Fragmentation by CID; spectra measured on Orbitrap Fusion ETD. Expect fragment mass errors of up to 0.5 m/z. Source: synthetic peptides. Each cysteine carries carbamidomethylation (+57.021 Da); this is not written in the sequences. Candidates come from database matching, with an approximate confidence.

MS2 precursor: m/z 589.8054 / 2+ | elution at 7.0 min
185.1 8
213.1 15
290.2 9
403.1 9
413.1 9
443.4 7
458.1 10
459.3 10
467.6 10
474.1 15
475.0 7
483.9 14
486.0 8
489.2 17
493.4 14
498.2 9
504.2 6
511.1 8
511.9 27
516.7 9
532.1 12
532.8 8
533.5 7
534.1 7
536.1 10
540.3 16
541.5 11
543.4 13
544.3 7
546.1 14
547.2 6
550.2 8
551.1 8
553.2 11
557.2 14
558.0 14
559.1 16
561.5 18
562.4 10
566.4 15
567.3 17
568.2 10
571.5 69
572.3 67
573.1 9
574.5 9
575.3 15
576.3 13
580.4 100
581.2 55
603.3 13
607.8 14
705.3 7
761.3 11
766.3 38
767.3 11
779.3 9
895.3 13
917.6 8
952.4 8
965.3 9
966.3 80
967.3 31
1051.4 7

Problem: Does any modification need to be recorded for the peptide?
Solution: No, none to report.

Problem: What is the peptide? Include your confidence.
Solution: VIAEYEALDR (confidence 99%)

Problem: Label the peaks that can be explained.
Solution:
m/z 185.1: a2
m/z 213.1: b2
m/z 290.2: y2
m/z 403.1: y3
m/z 413.1: b4
m/z 474.1: y4
m/z 483.9: y8^2
m/z 540.3: y9^2
m/z 580.4: precursor-18^2
m/z 603.3: y5
m/z 705.3: b6
m/z 766.3: y6
m/z 767.3: y6+i
m/z 895.3: y7
m/z 966.3: y8
m/z 967.3: y8+i

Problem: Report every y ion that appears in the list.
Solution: y2, y3, y4, y5, y6, y7, y8 and y9.